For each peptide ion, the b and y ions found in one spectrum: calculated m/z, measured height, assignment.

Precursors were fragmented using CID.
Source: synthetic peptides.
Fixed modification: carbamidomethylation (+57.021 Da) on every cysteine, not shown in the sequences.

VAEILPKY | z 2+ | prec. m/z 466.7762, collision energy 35
<pre>
171.113, int 320 = b2
182.081, int 90 = y1
260.660, int 10 = y4++
300.155, int 300 = b3
310.176, int 90 = y2
376.239, int 30 = b7++
381.723, int 190 = y6++
407.229, int 999 = y3
413.239, int 320 = b4
417.242, int 30 = y7++
520.313, int 619 = y4
526.324, int 480 = b5
623.376, int 30 = b6
633.397, int 500 = y5
751.471, int 100 = b7
762.440, int 739 = y6
833.477, int 140 = y7
</pre>

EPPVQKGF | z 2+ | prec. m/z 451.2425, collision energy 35
<pre>
166.086, int 90 = y1
223.108, int 50 = y2
338.195, int 999 = y6++
351.203, int 410 = y3
368.703, int 60 = b7++
386.721, int 10 = y7++
423.224, int 20 = b4
479.261, int 350 = y4
578.330, int 30 = y5
675.382, int 140 = y6
736.399, int 10 = b7
772.435, int 20 = y7
</pre>

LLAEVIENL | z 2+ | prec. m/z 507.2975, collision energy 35
<pre>
227.175, int 114 = b2
246.145, int 272 = y2
298.213, int 23 = b3
375.187, int 704 = y3
427.255, int 795 = b4
488.271, int 999 = y4
526.324, int 795 = b5
587.340, int 204 = y5
639.408, int 999 = b6
716.383, int 45 = y6
768.450, int 386 = b7
787.420, int 182 = y7
882.493, int 431 = b8
</pre>

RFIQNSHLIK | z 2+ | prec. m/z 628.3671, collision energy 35
<pre>
260.197, int 60 = y2
373.281, int 40 = y3
417.261, int 20 = b3
420.240, int 20 = y7++
442.230, int 759 = b7++
476.782, int 10 = y8++
498.772, int 999 = b8++
510.340, int 20 = y4
545.319, int 30 = b4
550.317, int 10 = y9++
555.314, int 430 = b9++
597.372, int 40 = y5
659.362, int 40 = b5
711.415, int 20 = y6
746.394, int 100 = b6
839.473, int 10 = y7
883.453, int 170 = b7
996.537, int 230 = b8
1099.626, int 20 = y9
1109.621, int 70 = b9
</pre>